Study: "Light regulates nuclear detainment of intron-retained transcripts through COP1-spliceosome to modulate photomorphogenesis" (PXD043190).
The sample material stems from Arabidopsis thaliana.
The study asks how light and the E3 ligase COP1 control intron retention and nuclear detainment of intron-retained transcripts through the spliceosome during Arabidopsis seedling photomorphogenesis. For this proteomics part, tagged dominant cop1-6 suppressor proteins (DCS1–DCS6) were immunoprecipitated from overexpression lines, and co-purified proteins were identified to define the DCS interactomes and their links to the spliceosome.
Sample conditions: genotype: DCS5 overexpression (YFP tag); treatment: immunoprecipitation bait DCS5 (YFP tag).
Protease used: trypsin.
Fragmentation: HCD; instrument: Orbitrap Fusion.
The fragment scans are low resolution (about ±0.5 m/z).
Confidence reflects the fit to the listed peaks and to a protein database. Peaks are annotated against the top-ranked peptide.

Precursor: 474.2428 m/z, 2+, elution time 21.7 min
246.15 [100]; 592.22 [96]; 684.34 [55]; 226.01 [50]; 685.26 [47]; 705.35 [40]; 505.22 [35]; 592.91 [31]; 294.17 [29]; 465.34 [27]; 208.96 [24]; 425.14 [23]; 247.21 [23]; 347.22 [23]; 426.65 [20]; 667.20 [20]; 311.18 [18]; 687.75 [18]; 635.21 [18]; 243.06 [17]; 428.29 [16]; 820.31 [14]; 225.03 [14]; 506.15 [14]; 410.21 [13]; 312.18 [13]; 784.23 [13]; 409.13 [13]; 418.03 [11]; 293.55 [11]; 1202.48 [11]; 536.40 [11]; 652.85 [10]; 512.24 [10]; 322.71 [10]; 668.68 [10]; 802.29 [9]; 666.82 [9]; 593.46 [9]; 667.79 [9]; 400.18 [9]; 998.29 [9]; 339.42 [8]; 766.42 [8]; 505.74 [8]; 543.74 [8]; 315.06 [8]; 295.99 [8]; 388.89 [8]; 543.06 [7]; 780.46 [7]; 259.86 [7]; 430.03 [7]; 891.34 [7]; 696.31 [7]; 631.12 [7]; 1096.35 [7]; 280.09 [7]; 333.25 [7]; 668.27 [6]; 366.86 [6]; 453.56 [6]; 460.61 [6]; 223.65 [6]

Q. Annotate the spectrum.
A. 246.15: y2, 505.22: y5, 592.22: y6, 705.35: y7, 410.21: y8^2, 243.06: b2, 400.18: y4-18, 225.03: b2-18, 226.01: b2-17, 425.14: b4-18, 512.24: b5-18, 684.34: b7-18, 784.23: b8-17, 465.34: precursor-18^2

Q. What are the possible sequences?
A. QNISSGDVK (prob. 0.99)

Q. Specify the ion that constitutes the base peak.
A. Peak at m/z 246.15, assigned y2: the last 2 residues (VK), charge 1+.

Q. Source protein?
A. Uncharacterized protein (C24_LOCUS4765, A0A5S9WQH2), residues 926 to 934; the same sequence is also encoded elsewhere (other genes: 5).

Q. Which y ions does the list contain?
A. y2, y5, y6, y7 and y8.

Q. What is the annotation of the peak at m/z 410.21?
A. It is y8^2 at m/z 410.21: the last 8 residues (NISSGDVK), charge 2+.